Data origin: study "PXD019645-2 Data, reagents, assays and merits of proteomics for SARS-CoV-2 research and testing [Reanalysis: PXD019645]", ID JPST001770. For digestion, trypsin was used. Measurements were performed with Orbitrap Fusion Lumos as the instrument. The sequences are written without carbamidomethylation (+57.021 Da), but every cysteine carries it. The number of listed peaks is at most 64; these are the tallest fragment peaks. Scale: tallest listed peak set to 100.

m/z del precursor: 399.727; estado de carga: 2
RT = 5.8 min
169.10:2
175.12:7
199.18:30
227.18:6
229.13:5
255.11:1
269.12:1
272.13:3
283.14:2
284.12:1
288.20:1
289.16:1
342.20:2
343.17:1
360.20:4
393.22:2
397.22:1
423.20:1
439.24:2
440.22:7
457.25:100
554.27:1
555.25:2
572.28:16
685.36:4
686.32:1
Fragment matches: 175.12 y1+ +R, 289.16 y2+ +N, 360.20 y3+ +A, 457.25 y4+ +P, 229.13 y4++, 572.28 y5+ +D, 685.36 y6+ +L, 227.18 b2+ +LL, 342.20 b3+ +D, 272.13 y2-NH3+, 343.17 y3-NH3+, 439.24 y4-H2O+, 440.22 y4-NH3+, 554.27 y5-H2O+, 555.25 y5-NH3+, 199.18 a2+, 169.10 int(PA), 283.14 int(PAN), 284.12 int(DPA)
Shortlist:
1) LLDPANR | very strong, 99%
PTMs: none; Bond coverage: 6 of 6; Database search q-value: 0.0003; Neutral mass: 797.439 Da; Order not shown by the fragments: none